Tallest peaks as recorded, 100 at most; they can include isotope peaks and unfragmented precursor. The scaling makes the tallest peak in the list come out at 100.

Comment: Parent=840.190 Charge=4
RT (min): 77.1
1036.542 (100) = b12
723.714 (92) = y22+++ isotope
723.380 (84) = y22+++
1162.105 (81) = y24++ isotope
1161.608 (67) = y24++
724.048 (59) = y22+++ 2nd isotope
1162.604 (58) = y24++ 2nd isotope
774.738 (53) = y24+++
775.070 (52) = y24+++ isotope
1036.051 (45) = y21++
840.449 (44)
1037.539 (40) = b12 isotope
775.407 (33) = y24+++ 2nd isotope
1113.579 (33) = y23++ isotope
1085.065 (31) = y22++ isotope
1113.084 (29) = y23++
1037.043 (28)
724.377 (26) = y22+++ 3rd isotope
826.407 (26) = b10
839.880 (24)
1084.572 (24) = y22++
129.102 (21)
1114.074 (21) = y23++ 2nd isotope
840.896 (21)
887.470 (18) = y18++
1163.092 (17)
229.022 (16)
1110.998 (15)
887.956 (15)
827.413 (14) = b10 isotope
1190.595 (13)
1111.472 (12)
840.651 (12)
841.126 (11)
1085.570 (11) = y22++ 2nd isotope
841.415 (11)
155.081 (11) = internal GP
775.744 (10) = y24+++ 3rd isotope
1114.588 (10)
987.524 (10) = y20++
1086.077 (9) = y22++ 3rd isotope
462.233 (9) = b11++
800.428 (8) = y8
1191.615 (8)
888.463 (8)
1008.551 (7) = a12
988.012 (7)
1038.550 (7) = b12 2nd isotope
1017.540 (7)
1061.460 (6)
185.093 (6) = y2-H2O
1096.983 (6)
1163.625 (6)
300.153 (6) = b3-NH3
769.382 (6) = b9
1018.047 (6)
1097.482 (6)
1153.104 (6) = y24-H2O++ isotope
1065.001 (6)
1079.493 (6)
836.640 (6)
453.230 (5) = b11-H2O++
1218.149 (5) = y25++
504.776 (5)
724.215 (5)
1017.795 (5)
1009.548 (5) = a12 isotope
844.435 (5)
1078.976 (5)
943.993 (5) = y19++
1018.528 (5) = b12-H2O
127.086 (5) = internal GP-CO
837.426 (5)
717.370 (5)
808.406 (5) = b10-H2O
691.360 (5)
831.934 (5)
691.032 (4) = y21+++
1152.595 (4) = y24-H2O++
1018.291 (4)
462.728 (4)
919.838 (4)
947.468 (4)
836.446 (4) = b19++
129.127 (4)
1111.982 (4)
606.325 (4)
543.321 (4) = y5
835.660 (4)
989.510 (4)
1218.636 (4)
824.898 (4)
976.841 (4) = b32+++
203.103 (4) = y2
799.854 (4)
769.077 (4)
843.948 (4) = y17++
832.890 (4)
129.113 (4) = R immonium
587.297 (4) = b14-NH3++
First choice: KSTGGPPGSGPLPGPPSLSSGSGSRELLGAELRASP - fairly confident
Modified residues: none
Calculated monoisotopic mass: 3356.7324 Da
Explained intensity: 72%
Backbone bonds with an ion: 15 of 35
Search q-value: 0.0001
Species: Homo sapiens
Neutral mass: 3356.731 Da

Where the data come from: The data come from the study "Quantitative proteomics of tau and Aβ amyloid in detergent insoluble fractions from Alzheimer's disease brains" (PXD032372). Taxonomy: Homo sapiens. Sample conditions: material: frontal cortex; clinical group: Alzheimer's disease. Peptides were generated by digestion with Lys-N. Fragmentation by HCD; spectra measured on Orbitrap Eclipse.